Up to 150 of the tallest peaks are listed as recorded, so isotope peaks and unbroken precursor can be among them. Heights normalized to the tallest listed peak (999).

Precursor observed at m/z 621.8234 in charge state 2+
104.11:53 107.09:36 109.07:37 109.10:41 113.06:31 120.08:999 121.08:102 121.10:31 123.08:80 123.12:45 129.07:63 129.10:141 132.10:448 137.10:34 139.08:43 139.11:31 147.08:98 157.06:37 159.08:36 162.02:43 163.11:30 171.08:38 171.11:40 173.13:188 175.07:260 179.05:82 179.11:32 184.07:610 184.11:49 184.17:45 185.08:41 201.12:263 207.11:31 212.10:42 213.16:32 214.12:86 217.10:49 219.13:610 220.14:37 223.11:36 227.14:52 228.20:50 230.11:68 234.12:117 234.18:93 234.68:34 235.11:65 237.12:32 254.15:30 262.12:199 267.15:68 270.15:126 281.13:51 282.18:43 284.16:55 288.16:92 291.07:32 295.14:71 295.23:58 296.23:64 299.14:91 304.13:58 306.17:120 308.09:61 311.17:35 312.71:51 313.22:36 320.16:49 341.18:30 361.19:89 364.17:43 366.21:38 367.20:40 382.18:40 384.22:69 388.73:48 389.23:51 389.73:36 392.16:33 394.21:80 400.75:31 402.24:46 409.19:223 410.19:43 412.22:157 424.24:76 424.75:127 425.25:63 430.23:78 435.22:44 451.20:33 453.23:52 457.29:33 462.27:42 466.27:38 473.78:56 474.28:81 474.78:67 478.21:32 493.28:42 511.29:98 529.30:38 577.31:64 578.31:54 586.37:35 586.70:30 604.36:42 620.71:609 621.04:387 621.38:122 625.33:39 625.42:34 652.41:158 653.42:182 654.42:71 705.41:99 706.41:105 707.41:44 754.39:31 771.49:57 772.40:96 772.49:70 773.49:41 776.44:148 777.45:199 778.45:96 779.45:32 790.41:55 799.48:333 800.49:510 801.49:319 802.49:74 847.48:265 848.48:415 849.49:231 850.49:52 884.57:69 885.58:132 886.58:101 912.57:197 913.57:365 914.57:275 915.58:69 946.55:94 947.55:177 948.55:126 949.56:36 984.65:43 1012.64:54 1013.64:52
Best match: AGTSLVNFFSSL, confident, 99%
Chemical formula: C57H87N13O18; Calculated monoisotopic mass: 1241.6292 Da; Precursor mass error: +2.4 ppm; Matched intensity: 26%; From protein: Apolipoprotein A-II (Apoa2, P09813); Position in protein: 79-90; Organism: Mus musculus
Peak annotations:
120.08 → imm(F)
121.08 → imm(F)+i
129.07 → b(2)
132.10 → y(1)
201.12 → y(2)-H2O
212.10 → b(3)-H2O
219.13 → y(2)
220.14 → y(2)+i
230.11 → b(3)
288.16 → y(3)-H2O
299.14 → b(4)-H2O
306.17 → y(3)
361.19 → int(VNF)
364.17 → int(FFS-H2O)
382.18 → int(FFS)
402.24 → a(5)
409.19 → int(NFF)
410.19 → int(NFF)+i
412.22 → b(5)-H2O
430.23 → b(5)
435.22 → y(4)-H2O
453.23 → y(4)
511.29 → b(6)-H2O
529.30 → b(6)
625.33 → b(7)-H2O
772.40 → b(8)-H2O
790.41 → b(8)

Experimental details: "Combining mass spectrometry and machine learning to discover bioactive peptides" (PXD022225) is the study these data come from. Taxon: Mus musculus. Heat-stabilized tissue extracted with 0.5% acetic acid or 6 M urea, 10 kDa MWCO filtration, C8 StageTips, no reduction/alkylation; nano-LC C18 160 min gradient on Q Exactive/QE HF, top6 HCD DDA. The peptides were not produced by a protease digestion step. The fragmentation method was HCD.